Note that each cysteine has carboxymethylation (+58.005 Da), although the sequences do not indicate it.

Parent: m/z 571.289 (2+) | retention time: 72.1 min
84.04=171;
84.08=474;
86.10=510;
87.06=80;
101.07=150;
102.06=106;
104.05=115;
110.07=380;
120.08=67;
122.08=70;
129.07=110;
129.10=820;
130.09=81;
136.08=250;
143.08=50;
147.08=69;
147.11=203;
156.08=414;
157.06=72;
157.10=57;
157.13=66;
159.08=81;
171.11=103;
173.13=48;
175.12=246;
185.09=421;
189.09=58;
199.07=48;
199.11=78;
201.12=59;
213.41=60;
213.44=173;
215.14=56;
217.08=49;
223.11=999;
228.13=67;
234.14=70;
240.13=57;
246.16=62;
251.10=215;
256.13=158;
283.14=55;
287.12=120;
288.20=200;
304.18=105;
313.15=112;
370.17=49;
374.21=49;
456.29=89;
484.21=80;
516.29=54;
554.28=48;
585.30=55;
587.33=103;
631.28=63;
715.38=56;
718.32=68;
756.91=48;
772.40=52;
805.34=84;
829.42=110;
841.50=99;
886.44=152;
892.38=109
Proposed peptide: (ac)-AAAGGGGAAAAAAGR, 0.99
Elemental formula: C45H76N18O17
Calculated mass: 1140.5636 Da
Precursor neutral mass: 1140.563 Da
Stretches of unproven order: A1-A2, A12-G14
Explained peaks:
185.09	b2
175.12	y1
256.13	b3
886.44	y12
313.15	b4
829.42	y11
587.33	y7
484.21	b7
228.13	a3
157.10	a2
715.38	y9
516.29	y6
772.40	y10
374.21	y4
370.17	b5

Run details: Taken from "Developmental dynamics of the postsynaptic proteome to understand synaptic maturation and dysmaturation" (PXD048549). The study covers Callithrix jacchus and Mus musculus. Recorded for this sample: health: normal; time: adult; extract: postsynaptic density fraction. Protein cleavage by trypsin. Precursors were fragmented using HCD; instrument: Q Exactive HF-X.